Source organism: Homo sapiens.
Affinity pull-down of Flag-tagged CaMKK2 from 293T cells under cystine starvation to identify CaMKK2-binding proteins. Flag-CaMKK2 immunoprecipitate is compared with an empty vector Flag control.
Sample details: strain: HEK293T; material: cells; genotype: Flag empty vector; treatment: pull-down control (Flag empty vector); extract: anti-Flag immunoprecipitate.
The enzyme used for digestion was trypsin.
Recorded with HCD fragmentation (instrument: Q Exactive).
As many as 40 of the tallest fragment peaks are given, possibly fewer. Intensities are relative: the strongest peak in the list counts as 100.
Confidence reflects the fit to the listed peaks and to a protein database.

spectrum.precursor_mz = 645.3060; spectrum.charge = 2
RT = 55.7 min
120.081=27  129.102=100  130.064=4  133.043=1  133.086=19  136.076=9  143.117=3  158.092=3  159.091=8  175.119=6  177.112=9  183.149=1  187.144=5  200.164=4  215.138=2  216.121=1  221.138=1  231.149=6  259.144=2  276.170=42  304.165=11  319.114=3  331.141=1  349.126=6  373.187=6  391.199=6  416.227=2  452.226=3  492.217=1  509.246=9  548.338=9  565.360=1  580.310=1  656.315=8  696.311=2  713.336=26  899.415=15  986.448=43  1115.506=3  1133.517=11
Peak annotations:
- y1 +R, 175.119
- y4 +GYG, 452.226
- y5 +G, 509.246
- y6 +F, 656.315
- y7 +G, 713.336
- y8 +W, 899.415
- y9 +S, 986.448
- y10 +F, 1133.517
- b2 +(cam)-VF, 304.165
- b3 +S, 391.199
- y1-NH3, 158.092
- y5-NH3, 492.217
- y7-NH3, 696.311
- b3-H2O, 373.187
- a1, 129.102
- a2, 276.170
- int. SWG, 331.141
- imm(F), 120.081
- imm(Y), 136.076
- imm(W), 159.091
Leading candidate: (cam)-VFSWGFGGYGR
Probability: 85%
Other contenders: none close
Modifications: carbamidomethylation on the N-terminus
Chemical formula: C62H80N16O15
Explained intensity: 80%
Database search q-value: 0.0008
Order taken from the database: G8-G10